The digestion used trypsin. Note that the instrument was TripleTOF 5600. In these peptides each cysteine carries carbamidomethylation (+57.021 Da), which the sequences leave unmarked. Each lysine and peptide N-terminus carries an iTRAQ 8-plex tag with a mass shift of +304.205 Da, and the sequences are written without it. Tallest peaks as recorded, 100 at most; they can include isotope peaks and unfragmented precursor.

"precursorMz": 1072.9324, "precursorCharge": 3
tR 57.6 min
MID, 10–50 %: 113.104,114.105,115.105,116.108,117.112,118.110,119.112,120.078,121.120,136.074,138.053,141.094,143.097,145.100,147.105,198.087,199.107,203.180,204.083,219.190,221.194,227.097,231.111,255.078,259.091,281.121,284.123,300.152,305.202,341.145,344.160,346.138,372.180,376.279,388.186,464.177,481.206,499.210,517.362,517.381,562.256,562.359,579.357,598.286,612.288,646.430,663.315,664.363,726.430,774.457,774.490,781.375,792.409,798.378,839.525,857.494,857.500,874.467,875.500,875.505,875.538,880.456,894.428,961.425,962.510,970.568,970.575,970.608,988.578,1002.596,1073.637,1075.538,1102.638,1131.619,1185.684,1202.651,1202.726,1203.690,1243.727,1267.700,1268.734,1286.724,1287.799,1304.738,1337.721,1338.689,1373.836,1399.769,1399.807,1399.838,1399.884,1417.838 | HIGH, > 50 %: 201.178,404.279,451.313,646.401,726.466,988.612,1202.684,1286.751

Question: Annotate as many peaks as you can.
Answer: 451.313 (y1 +K), 726.430 (y3 +FQ), 839.525 (y4 +L), 1002.596 (y5 +Y), 1131.619 (y6 +E), 1202.684 (y7 +A), 404.279 (b1 +V), 517.362 (b2 +I), 646.401 (b3 +E), 774.457 (b4 +Q), 875.505 (b5 +T), 988.612 (b6 +L), 1102.638 (b7 +N), 1304.738 (b9 +TT), 1417.838 (b10 +I), 562.359 (y2-NH3), 857.500 (b5-H2O), 970.575 (b6-H2O), 1185.684 (b8-H2O), 1286.724 (b9-H2O), 1399.807 (b10-H2O), 376.279 (a1), 284.123 (int PEG), 300.152 (int VAE), 499.210 (int PEGSQ), 136.074 (Y immonium), 113.104 (reporter ion), 114.105 (reporter ion), 115.105 (reporter ion), 116.108 (reporter ion), 117.112 (reporter ion), 118.110 (reporter ion), 119.112 (reporter ion), 121.120 (reporter ion), 1203.690 (y7 M+1)

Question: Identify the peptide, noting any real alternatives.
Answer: {"VIEQTLNTTIPEGSQVAEYLFQK": "98%"}